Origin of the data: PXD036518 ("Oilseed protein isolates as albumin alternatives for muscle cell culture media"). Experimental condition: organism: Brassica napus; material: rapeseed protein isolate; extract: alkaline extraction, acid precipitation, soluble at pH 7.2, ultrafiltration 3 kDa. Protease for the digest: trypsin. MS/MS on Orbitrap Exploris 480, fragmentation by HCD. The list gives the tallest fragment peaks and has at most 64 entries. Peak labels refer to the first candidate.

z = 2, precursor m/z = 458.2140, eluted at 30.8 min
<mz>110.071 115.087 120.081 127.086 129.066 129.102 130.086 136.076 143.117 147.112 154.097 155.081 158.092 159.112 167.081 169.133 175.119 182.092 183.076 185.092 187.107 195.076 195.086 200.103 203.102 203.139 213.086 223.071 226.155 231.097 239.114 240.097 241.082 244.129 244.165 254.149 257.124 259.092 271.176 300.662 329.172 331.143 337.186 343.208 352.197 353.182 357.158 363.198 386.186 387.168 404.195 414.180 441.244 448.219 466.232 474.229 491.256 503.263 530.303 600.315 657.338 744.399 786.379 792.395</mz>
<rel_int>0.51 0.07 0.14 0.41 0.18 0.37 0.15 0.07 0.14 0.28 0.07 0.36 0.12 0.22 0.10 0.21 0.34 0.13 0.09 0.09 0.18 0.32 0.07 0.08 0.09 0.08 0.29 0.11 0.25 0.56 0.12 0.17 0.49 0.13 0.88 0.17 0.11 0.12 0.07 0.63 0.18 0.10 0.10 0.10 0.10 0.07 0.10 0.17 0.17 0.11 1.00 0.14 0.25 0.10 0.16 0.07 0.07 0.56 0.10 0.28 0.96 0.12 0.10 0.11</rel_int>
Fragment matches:
ion	m/z
int GP-28	127.086
y1-18	129.102
y1-17	130.086
y1	147.112
int GP	155.081
y2-18	226.155
a2	231.097
b2-18	241.082
y2	244.165
int GPV	254.149
b2	259.092
y5^2	300.662
y6^2	329.172
int PVC[Carbamidomethyl]	357.158
y3-18	386.186
y3-17	387.168
y3	404.195
int GPVC[Carbamidomethyl]	414.180
y4	503.263
y5	600.315
y6	657.338
y7	786.379
Likeliest peptide: EEGPVC[Carbamidomethyl]PK, confident, 99%
Chemical formula: C38H62N10O14S
Error: -3.6 ppm
Share of listed intensity explained: 58%
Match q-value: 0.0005
Precursor neutral mass: 914.413 Da
Termini: one end was not made by the enzyme